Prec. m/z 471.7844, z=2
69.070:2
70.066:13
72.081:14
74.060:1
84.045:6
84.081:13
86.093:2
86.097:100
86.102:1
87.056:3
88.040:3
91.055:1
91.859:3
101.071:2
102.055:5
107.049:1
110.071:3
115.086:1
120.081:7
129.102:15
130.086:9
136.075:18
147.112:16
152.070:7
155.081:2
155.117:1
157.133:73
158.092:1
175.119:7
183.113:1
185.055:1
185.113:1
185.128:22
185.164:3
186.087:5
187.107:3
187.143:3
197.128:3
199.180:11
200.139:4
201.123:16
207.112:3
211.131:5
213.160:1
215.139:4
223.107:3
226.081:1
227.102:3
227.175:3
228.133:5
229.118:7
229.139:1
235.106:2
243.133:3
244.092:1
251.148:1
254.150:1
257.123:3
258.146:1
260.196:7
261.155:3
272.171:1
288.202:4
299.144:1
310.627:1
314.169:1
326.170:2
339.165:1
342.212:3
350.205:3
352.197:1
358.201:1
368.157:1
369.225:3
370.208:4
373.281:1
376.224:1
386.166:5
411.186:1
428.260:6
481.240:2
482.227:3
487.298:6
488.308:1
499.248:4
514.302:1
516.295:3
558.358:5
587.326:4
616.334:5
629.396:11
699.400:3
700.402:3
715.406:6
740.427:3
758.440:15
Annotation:
| m/z | ion |
|---|---|
| 147.11 | y1+ |
| 260.20 | y2+ |
| 373.28 | y3+ |
| 558.36 | y5+ |
| 629.40 | y6+ |
| 758.44 | y7+ |
| 185.13 | b2+ |
| 314.17 | b3+ |
| 129.10 | y1-H2O+ |
| 130.09 | y1-NH3+ |
| 740.43 | y7-H2O+ |
| 157.13 | a2+ |
| 158.09 | int(AN-CO) |
| 186.09 | int(AN) |
| 199.18 | int(II-CO) |
| 200.14 | int(NI-CO) |
| 215.14 | int(LE-CO) |
| 227.18 | int(II) |
| 228.13 | int(NI) |
| 243.13 | int(LE) |
| 257.12 | int(AAN) |
| 370.21 | int(AANI) |
| 386.17 | int(EAAN) |
| 84.05 | E-H2O immonium |
| 84.08 | K-NH3 immonium |
| 86.10 | L/I immonium |
| 87.06 | N immonium |
| 102.06 | E immonium |
| 229.14 | int(NI) 13C |
Likeliest peptide: ALEAANIIK
Probability: 99%
Theoretical neutral mass: 941.5546 Da
Precursor mass error: -0.4 ppm
Explained intensity: 61%
Protein match: Peptidyl-prolyl cis-trans isomerase CYP7 (CPR7, P47103)
Residues: 236-244
Precursor neutral mass: 941.554 Da
Stretches of unproven order: A1-L2, A5-N6

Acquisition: Sample from Saccharomyces cerevisiae. Yeast tryptic digest (200 ng) spiked with six protein digests; reduced, iodoacetamide-alkylated, trypsin digested; 110 min C18 nanoLC gradient on Easy-nLC 1000; Q Exactive DDA top-10 HCD, profile mode. Sample conditions: strain: S288c (ATCC 204508); material: tryptic digest of whole cells with spiked-in protein digests; spike-in mixture: sample 1. Cleavage enzyme: trypsin. Which instrument and fragmentation? Q Exactive and HCD.